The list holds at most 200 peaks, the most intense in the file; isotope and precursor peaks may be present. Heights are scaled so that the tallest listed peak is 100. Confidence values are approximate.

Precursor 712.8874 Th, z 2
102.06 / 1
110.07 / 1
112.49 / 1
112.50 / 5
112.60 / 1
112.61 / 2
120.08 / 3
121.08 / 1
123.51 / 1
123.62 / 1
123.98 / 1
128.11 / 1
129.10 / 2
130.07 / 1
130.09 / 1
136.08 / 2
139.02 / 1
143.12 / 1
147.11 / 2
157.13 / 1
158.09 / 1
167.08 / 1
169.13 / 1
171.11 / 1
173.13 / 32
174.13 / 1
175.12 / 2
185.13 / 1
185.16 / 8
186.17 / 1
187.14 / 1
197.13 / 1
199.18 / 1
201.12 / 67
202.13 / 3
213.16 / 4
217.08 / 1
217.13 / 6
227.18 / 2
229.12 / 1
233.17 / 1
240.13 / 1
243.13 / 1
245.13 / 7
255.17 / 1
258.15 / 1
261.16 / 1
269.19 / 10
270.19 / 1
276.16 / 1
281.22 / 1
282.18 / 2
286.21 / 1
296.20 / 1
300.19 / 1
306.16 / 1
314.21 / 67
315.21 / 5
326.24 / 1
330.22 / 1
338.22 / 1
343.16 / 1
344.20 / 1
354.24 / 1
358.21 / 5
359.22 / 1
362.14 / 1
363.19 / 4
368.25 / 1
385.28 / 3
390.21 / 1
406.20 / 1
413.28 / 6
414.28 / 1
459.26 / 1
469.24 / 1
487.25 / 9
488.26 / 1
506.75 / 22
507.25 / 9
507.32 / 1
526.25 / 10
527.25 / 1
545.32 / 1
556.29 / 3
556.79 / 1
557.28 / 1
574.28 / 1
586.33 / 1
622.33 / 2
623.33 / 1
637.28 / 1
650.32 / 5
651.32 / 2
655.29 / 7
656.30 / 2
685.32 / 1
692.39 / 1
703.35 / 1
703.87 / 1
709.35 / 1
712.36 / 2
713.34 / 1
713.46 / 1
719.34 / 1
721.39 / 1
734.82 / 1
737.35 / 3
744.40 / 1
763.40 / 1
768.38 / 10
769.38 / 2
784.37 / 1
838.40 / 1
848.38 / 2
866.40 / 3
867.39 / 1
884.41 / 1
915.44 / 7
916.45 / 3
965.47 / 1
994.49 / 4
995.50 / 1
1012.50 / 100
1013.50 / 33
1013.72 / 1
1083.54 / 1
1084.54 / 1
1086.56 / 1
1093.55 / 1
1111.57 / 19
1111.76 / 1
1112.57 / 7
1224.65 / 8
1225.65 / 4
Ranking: {"SLIVPFLEYSEK": "99%"}
Elemental formula: C68H105N13O20
Monoisotopic mass: 1423.7599 Da
Precursor error: +0.3 ppm
Bonds covered: 10 of 11
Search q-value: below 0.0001
Protein: Peptidyl-dipeptidase Dcp, Metallo peptidase, MEROPS family M03A (Pden_1944, A1B3E3)
Species: Paracoccus denitrificans
Residues the ladder does not order: S1-L2
Peak assignments:
ion	m/z
Imm-E	102.06
Imm-F	120.08
Imm-F isotope	121.08
y1-H2O	129.10
y1-NH3	130.09
Imm-Y	136.08
y1	147.11
internal VP-CO	169.13
a2	173.13
a2 isotope	174.13
internal IV-CO	185.16
internal IV-CO isotope	186.17
internal VP	197.13
internal LI-CO	199.18
b2	201.12
b2 isotope	202.13
internal IV	213.16
internal SE	217.08
internal PF-CO	217.13
internal LI	227.18
internal FL-CO	233.17
internal LE	243.13
internal PF	245.13
y2-H2O	258.15
internal FL	261.16
y2	276.16
a3	286.21
b3-H2O	296.20
b3	314.21
b3 isotope	315.21
internal VPF	344.20
internal PFL	358.21
internal PFL isotope	359.22
y3	363.19
a4	385.28
internal LEY	406.20
b4	413.28
b4 isotope	414.28
internal PFLE	487.25
internal PFLE isotope	488.26
y8^2+	506.75
y8^2+ isotope	507.25
y4	526.25
y4 isotope	527.25
y9^2+	556.29
y9^2+ isotope	556.79
y5-H2O	637.28
internal PFLEY	650.32
internal PFLEY isotope	651.32
y5	655.29
y5 isotope	656.30
internal PFLEYS	737.35
y6	768.38
y6 isotope	769.38
y7	915.44
y7 isotope	916.45
y8-H2O	994.49
y8-H2O isotope	995.50
y8	1012.50
y8 isotope	1013.50
y9-H2O	1093.55
y9	1111.57
y9 isotope	1112.57
y10	1224.65
y10 isotope	1225.65

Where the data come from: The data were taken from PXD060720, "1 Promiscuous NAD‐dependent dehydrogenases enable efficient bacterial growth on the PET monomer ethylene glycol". This sample is of Paracoccus denitrificans SD1 origin. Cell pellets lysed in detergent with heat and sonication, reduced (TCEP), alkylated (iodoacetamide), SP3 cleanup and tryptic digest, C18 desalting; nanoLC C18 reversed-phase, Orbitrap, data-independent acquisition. The sample: material: cells. The sample was digested using trypsin. Fragment spectra were generated by HCD and measured on Orbitrap Exploris 480.